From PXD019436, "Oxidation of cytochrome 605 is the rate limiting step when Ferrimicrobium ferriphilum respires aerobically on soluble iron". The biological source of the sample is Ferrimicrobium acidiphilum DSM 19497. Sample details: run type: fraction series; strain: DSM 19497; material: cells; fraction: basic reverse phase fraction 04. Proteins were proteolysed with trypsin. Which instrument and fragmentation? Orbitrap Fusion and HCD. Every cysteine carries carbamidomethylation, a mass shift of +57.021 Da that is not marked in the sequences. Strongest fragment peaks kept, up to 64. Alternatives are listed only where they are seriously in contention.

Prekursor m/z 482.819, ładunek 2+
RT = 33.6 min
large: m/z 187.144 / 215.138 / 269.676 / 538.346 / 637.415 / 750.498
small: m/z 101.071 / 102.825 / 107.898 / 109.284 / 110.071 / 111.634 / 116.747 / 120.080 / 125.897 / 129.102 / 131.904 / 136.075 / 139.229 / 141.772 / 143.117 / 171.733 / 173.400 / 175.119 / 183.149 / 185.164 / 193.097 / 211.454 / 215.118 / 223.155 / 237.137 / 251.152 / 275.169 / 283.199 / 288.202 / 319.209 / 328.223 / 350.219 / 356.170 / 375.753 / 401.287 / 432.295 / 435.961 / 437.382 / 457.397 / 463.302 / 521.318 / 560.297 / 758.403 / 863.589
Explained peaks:
175.119	y1
288.202	y2
401.287	y3
538.346	y4
269.676	y4++
637.415	y5
319.209	y5++
750.498	y6
375.753	y6++
863.589	y7
432.295	y7++
215.138	b2
328.223	b3
521.318	y4-NH3
187.144	a2
223.155	HL-CO internal
237.137	VH internal
251.152	HL internal
350.219	LVH internal
463.302	LLVH internal
110.071	immonium H
Possible identities:
1) TLLVHLLR (99%)
PTMs: none
Elemental formula: C45H81N13O10
Calculated monoisotopic mass: 963.6229 Da
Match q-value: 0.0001
Protein: Carbon monoxide dehydrogenase small chain (coxS, A0A0D8FWN7)
Organism: Ferrimicrobium acidiphilum
Observed mass: 963.623 Da
Order not fixed by the main ion series: none